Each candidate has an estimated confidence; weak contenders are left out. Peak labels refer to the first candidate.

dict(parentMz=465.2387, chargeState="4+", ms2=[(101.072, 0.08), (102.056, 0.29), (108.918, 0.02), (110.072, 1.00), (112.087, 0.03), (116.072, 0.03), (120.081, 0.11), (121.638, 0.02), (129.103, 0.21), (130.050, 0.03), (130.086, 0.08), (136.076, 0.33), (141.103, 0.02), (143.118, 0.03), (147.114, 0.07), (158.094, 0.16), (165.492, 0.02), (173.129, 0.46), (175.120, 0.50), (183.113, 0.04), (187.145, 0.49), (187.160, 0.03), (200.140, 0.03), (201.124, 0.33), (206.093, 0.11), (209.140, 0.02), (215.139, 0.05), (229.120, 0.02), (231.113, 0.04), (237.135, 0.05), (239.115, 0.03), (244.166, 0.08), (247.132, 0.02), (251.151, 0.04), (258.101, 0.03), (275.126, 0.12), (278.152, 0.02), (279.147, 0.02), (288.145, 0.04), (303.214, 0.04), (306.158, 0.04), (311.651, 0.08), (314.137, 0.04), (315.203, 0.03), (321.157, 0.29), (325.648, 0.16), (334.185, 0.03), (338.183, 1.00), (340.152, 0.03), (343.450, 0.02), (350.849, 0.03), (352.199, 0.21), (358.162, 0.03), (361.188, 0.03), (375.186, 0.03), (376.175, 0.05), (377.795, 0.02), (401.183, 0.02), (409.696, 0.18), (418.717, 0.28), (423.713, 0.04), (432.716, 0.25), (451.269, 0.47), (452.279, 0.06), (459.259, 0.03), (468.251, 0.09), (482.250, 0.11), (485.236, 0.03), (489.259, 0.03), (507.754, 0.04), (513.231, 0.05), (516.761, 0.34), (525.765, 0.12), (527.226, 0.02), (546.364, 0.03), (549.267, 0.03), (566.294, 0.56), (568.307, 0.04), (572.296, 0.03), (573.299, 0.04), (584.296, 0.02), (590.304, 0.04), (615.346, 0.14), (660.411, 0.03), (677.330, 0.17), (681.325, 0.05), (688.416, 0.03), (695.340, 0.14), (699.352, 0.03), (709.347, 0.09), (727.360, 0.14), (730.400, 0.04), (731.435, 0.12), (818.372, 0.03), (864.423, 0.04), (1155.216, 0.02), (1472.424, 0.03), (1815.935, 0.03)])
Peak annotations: 175.120 [y1], 338.183 [y2], 451.269 [y3], 566.294 [y4], 695.340 [y5], 215.139 [b2], 352.199 [b3], 489.259 [b4], 590.304 [b5], 727.360 [b6], 864.423 [b7], 432.716 [b7^2], 482.250 [b8^2], 525.765 [b9^2], 350.849 [b9^3], 158.094 [y1-NH3], 321.157 [y2-NH3], 549.267 [y4-NH3], 677.330 [y5-H2O], 334.185 [b3-H2O], 572.296 [b5-H2O], 709.347 [b6-H2O], 423.713 [b7-H2O^2], 516.761 [b9-H2O^2], 573.299 [b10-H2O^2], 187.145 [a2], 173.129 [SL-CO internal], 183.113 [SL-H2O internal], 201.124 [SL internal], 209.140 [HV-CO internal], 229.120 [DI internal], 237.135 [HV internal], 239.115 [HT internal], 247.132 [HH-CO internal], 251.151 [IH internal], 275.126 [HH internal], 340.152 [LED-H2O internal], 358.162 [LED internal], 376.175 [HHT internal], 513.231 [HHTH internal], 102.056 [immonium E], 110.072 [immonium H], 112.087 [immonium R-NH3], 136.076 [immonium Y]
Candidate peptides:
- TIHHTHHVSLEDIYR | 99%
Calculated mass: 1856.9282 Da | Precursor mass error: -1.3 ppm | Bonds covered: 13 of 14 | Protein: DnaJ family protein (NCU07414, Q7S1F9) | Organism: Neurospora crassa | Observed mass: 1856.926 Da | Residues the ladder does not order: T1-I2

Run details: The sample was obtained from Neurospora crassa. Recorded for this sample: strain: FGSC 2489; genotype: wild type; medium: Vogel's salts, pre-grown on 2% sucrose; treatment: D-xylose; dose: 2 mM; time: 2 minute. Protein digestion was performed with trypsin. Instrument = Q Exactive.